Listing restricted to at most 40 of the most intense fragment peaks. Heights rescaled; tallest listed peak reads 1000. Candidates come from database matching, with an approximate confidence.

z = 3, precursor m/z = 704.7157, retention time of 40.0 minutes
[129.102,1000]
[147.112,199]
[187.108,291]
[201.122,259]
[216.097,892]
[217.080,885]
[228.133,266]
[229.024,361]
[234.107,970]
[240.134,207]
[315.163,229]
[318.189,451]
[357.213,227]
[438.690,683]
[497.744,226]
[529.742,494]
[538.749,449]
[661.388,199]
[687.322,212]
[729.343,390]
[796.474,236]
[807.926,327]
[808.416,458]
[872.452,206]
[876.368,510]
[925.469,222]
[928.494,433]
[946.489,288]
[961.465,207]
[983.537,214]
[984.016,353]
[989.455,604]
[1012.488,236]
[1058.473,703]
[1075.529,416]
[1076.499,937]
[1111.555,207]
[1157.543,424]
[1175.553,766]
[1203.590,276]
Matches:
1. KQLQGIQIQEAETRDQVK - 0.90
Mods: none | Molecular formula: C89H154N28O31 | Theoretical neutral mass: 2111.1335 Da | Precursor error: -3.9 ppm | Bond coverage: 7 of 17 | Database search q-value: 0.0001 | Protein match: Rab GTPase-binding effector protein 1 (RABEP1, Q15276) | Taxon: Homo sapiens | Precursor neutral mass: 2111.125 Da
Matched peaks:
129.102	y1-H2O
147.112	y1
240.134	b2-NH3
357.213	y3-NH3
796.474	b7
807.926	y14++
925.469	b16-NH3++
928.494	y16++
946.489	y8
983.537	b17++
984.016	y17-NH3++
1075.529	y9
1203.590	y10
Looks chimeric with: KEVDEQM[Oxidation]LSVQS, 2+, precursor 704.83. Ions: y2 234.107, b6 729.343, b7 876.368, b8 989.455, b10 1175.553

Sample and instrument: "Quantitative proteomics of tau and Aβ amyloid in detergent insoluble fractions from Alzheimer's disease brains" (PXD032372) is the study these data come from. In terms of species, the sample is from Homo sapiens. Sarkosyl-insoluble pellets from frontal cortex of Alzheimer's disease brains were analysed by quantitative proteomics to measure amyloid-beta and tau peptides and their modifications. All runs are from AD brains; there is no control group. Conditions of this sample: material: frontal cortex; clinical group: Alzheimer's disease. The proteins were cleaved with Lys-N. The fragmentation method was HCD, and the measurements were made on Orbitrap Eclipse.